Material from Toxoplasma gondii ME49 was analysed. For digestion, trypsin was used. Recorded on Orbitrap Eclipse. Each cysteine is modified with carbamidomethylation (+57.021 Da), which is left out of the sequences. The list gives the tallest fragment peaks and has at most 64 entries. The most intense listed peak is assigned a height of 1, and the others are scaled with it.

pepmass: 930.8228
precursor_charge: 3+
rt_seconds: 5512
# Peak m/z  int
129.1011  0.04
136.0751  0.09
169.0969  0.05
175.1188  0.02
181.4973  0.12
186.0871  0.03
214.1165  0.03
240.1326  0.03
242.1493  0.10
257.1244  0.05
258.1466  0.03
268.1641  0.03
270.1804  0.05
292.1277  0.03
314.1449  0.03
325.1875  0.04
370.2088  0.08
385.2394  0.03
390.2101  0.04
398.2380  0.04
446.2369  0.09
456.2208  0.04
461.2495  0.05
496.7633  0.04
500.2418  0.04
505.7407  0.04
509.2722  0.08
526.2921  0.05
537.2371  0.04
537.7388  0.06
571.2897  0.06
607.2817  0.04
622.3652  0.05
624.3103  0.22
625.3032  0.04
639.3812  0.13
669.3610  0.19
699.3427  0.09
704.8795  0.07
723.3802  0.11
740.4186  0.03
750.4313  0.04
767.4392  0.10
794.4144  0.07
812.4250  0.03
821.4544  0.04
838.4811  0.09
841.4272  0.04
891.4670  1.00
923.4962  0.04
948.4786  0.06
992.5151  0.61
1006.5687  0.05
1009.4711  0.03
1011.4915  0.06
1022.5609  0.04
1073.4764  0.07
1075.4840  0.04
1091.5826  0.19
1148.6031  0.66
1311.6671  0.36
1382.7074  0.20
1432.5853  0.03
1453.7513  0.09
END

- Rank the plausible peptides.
  GVLQQLGAASVGANAAAYGVTPAVYASQR
Chance of being right: 0.99

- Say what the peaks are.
  129.1011 a2; 136.0751 imm Y; 169.0969 int(PA); 175.1188 y1; 186.0871 int(AN); 214.1165 int(AAA); 240.1326 int(ASV-H2O); 242.1493 int(LQ); 257.1244 int(QQ); 258.1466 int(ASV); 268.1641 int(PAV); 270.1804 b3; 292.1277 int(AYG); 314.1449 int(GANA); 370.2088 int(LQQ); 390.2101 y3; 398.2380 b4; 446.2369 y8 2+; 461.2495 y4; 496.7633 y9 2+; 509.2722 b5-NH3; 526.2921 b5; 607.2817 y5-NH3; 624.3103 y5; 639.3812 b6; 723.3802 y6; 767.4392 b8; 794.4144 y7; 821.4544 b9-NH3; 838.4811 b9; 891.4670 y8; 992.5151 y9; 1006.5687 b11-H2O; 1091.5826 y10; 1148.6031 y11; 1311.6671 y12; 1382.7074 y13; 1453.7513 y14

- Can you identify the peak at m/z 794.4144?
  m/z 794.4144 corresponds to y7, i.e. the last 7 residues (AVYASQR), charge 1+.

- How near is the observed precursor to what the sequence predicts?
  We calculate m/z 930.8226, so the error is +0.2 ppm.